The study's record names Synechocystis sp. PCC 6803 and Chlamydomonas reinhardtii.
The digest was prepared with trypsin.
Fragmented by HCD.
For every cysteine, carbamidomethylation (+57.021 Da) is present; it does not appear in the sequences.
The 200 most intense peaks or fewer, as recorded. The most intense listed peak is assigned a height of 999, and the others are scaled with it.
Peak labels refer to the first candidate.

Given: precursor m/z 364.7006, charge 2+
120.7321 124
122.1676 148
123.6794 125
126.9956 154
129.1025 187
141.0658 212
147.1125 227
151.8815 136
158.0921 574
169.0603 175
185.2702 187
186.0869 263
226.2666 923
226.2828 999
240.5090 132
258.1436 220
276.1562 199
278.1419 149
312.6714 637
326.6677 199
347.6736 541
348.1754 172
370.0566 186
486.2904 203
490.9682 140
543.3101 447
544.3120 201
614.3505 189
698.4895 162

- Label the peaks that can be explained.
  a2	158.09
y5	543.31
b2	186.09
y1	147.11
y2-H2O	258.14
y4	486.29
y5 isotope	544.31
y2	276.16
y6	614.35
y1-H2O	129.10
b2-NH3	169.06

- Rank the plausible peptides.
  NAGPLEK - 99%

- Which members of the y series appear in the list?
  y1, y2, y4, y5 and y6.

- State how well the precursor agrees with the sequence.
  From the calculated m/z, 364.7005, an error of +0.3 ppm follows.

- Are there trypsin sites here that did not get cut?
  Zero missed sites.